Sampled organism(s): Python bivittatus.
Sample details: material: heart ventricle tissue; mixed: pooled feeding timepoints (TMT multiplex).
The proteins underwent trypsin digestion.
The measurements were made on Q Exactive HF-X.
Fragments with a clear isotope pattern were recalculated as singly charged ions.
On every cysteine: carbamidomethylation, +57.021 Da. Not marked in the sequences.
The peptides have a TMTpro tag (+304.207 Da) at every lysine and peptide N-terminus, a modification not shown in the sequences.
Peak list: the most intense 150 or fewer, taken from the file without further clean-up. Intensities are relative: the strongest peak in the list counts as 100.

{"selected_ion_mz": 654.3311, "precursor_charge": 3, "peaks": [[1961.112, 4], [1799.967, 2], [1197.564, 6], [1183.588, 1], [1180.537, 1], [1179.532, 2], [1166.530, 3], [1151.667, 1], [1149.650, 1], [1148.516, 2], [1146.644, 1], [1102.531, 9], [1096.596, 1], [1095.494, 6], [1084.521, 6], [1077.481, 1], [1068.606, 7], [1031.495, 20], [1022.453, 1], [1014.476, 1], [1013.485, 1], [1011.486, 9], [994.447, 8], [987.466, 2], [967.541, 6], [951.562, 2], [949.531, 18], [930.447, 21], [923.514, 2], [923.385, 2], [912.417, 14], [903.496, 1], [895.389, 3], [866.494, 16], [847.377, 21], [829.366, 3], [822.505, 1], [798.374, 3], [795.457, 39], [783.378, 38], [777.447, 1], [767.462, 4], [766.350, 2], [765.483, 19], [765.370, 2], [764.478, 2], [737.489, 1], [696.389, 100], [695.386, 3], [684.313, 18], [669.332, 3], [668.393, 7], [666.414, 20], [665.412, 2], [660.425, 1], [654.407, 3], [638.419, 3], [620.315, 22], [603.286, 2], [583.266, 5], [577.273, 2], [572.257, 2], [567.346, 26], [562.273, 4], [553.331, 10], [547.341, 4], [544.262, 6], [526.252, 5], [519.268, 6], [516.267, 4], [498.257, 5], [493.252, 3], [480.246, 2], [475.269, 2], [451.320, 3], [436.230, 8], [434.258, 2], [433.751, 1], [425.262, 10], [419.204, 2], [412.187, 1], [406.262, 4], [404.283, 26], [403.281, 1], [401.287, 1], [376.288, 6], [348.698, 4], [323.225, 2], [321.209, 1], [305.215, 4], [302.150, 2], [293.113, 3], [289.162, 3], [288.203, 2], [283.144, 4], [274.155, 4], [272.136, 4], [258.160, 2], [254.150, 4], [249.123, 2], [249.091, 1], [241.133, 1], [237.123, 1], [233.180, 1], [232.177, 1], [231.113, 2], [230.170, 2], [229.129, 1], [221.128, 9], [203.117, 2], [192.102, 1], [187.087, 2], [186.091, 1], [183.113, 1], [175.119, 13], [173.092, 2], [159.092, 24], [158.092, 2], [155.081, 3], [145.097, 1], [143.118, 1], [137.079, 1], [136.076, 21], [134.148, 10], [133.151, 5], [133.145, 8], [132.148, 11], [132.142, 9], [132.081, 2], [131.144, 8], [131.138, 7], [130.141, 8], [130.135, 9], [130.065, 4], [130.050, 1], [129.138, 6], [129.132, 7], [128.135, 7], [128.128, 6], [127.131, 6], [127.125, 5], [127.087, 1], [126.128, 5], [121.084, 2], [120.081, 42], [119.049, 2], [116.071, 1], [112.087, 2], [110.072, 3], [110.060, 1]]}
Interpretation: VYEVATFYTM[+15.9949]FNR
Confidence: 99%
Chemical formula: C85[13C]7H134N18[15N]2O25S
Calculated mass: 1959.9725 Da
Precursor error: -0.5 ppm
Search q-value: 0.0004
Neutral mass: 1959.971 Da
Order not fixed by the main ion series: none
Assigned peaks: 112.087 [imm. R-NH3], 120.081 [imm. F], 121.084 [imm. F isotope], 126.128 [reporter ion], 127.125 [reporter ion], 127.131 [reporter ion], 128.128 [reporter ion], 128.135 [reporter ion], 129.132 [reporter ion], 129.138 [reporter ion], 130.135 [reporter ion], 130.141 [reporter ion], 131.138 [reporter ion], 131.144 [reporter ion], 132.142 [reporter ion], 132.148 [reporter ion], 133.145 [reporter ion], 133.151 [reporter ion], 134.148 [reporter ion], 136.076 [imm. Y], 137.079 [imm. Y isotope], 145.097 [int. AT-CO], 155.081 [int. AT-H2O], 158.092 [y1-NH3], 173.092 [int. AT], 175.119 [y1], 221.128 [int. TF-CO], 231.113 [int. TF-H2O], 249.091 [int. TM[+15.9949]], 249.123 [int. TF], 272.136 [y2-NH3], 289.162 [y2], 293.113 [int. YE], 305.215 [intact tag], 376.288 [a1], 404.283 [b1], 412.187 [int. TFY], 419.204 [y3-NH3], 436.230 [y3], 519.268 [y4-CH4SO], 567.346 [b2], 583.266 [y4], 620.315 [y5-CH4SO], 668.393 [a3], 684.313 [y5], 696.389 [b3], 767.462 [a4], 777.447 [b4-H2O], 783.378 [y6-CH4SO], 795.457 [b4], 829.366 [y6-H2O], 847.377 [y6], 866.494 [b5], 930.447 [y7-CH4SO], 949.531 [b6-H2O], 967.541 [b6], 994.447 [y7], 1031.495 [y8-CH4SO], 1077.481 [y8-H2O], 1095.494 [y8], 1096.596 [b7-H2O], 1102.531 [y9-CH4SO], 1148.516 [y9-H2O], 1166.530 [y9]